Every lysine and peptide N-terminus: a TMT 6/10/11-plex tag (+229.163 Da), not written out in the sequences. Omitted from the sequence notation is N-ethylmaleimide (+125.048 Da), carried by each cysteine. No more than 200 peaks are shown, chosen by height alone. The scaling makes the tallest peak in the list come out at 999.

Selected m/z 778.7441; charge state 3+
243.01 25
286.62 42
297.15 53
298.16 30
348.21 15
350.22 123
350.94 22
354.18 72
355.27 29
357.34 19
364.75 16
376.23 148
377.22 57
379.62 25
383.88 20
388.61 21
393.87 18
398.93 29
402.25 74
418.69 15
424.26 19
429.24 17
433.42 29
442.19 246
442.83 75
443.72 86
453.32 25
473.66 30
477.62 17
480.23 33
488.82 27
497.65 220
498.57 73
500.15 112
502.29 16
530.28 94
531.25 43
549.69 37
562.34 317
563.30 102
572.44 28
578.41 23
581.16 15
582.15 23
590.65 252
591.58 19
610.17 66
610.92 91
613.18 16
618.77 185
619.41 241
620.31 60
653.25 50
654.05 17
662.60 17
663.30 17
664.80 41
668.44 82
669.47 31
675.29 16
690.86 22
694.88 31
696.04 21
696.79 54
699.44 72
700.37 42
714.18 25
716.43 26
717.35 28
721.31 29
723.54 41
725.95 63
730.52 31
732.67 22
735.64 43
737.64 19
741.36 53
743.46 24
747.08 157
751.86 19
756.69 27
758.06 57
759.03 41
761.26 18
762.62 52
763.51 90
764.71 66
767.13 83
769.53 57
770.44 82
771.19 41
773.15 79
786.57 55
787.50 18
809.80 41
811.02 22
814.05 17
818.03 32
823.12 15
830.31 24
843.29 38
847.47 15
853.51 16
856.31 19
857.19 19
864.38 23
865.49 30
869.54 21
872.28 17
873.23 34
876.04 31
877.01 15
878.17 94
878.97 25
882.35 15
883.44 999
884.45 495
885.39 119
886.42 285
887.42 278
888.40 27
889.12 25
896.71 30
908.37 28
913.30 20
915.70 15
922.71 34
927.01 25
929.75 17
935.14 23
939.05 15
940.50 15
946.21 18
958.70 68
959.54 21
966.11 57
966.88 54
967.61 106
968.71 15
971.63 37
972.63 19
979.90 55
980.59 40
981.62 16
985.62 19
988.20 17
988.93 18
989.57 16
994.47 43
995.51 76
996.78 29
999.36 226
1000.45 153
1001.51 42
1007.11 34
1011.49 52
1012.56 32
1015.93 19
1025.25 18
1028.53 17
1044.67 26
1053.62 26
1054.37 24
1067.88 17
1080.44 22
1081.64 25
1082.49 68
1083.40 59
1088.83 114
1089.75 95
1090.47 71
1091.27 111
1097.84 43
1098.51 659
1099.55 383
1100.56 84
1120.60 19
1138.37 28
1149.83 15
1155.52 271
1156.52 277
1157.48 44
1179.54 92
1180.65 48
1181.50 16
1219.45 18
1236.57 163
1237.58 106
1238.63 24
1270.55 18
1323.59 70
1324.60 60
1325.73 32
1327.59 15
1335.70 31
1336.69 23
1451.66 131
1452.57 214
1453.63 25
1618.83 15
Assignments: y1 376.23, y2 562.34, y3 699.44, y3^2+ 350.22, y5 883.44, y5^2+ 442.19, y6 1011.49, y7 1082.49, y8 1179.54, y8^2+ 590.65, y9 1236.57, y9^2+ 618.77, y10 1335.70, y10^2+ 668.44, b2 402.25, b3 530.28, b5 886.42, b5^2+ 443.72, b6 999.36, b7 1098.51, b8 1155.52, b10 1323.59, b11 1451.66, b15^2+ 979.90, y5-18 865.49, y6-17 994.47, b14-18^2+ 878.17, b3 isotope 531.25, y2 isotope 563.30, y3 isotope 700.37, y5 isotope 884.45, b6 isotope 1000.45, y6 isotope 1012.56, b7 isotope 1099.55, y8 isotope 1180.65, y9 isotope 1237.58, b10 isotope 1324.60, y10 isotope 1336.69
ID: GDQCQLVGPAQPSHWK
Confidence in the match: 0.99
PTMs: only the fixed ones
Chemical formula: C98[13C]8H162N26[15N]2O29S
Calculated monoisotopic mass: 2333.1992 Da
Precursor error: +4.8 ppm
Backbone bonds with an ion: 12 of 15
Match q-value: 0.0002
Protein: Plectin (Plec, Q9QXS1)
Protein positions: 970-985
Organism: Mus musculus

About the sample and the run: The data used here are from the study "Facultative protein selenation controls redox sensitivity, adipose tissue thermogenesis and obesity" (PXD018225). Organism: Mus musculus. The digest was prepared with trypsin. MS2 spectra: CID, acquired on LTQ Orbitrap Velos. The fragment scans are low resolution (about ±0.5 m/z).